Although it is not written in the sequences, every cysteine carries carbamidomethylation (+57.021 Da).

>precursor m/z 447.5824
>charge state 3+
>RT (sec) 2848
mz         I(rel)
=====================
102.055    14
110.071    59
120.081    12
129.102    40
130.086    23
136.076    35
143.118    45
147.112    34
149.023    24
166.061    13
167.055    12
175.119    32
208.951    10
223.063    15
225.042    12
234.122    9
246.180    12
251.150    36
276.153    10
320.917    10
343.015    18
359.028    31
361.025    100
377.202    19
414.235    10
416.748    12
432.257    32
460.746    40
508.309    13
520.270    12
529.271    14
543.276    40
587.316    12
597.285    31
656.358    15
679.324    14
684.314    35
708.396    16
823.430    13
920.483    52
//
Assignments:
- 175.119: y1
- 432.257: y3
- 708.396: y5
- 823.430: y6
- 920.483: y7
- 460.746: y7^2+
- 529.271: y8^2+
- 520.270: y8-H2O^2+
- 143.118: a2
- 102.055: immonium E
- 110.071: immonium H
- 136.076: immonium Y
Putative peptide: GLLHPDYIKER [0.99]
Precursor mass error: +0.4 ppm; Species: Bacillus atrophaeus; Precursor neutral mass: 1339.725 Da; Order not shown by the fragments: G1-L3, Y7-I8, K9-E10

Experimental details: This one is from Bacillus atrophaeus ATCC 9372. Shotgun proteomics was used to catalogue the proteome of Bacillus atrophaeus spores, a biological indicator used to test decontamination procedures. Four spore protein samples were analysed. The sample: strain: ATCC 9372; material: spores; extract: SDS-PAGE single band, trypsin digest. Protease used: trypsin. Instrument = Q Exactive HF.